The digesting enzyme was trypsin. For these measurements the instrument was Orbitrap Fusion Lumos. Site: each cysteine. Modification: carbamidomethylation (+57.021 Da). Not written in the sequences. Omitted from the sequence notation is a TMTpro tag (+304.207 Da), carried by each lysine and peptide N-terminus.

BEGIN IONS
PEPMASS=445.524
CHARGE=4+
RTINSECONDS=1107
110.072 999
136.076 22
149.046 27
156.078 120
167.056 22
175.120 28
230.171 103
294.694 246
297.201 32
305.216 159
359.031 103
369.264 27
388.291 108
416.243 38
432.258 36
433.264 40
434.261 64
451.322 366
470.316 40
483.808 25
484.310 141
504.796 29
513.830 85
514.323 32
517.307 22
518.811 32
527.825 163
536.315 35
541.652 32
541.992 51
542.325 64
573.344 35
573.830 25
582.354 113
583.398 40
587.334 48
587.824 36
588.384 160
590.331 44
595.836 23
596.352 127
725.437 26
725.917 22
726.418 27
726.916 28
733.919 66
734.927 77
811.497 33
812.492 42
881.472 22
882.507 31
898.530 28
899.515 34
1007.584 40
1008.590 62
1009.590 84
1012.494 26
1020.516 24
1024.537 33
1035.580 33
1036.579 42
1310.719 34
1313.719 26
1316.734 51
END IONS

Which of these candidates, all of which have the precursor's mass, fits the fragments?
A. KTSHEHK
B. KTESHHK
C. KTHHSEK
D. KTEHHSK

Choice B, KTESHHK. Counting the matched b and y ions gives 5 for A, 8 for B, 2 for C and 3 for D.

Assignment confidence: firm, 99%
Fragment annotation:
110.072  Imm-H
294.694  y2++
305.216  whole tag
369.264  b1++
451.322  y1
484.310  b3++
527.825  b4++
588.384  y2
596.352  b5++
725.437  y3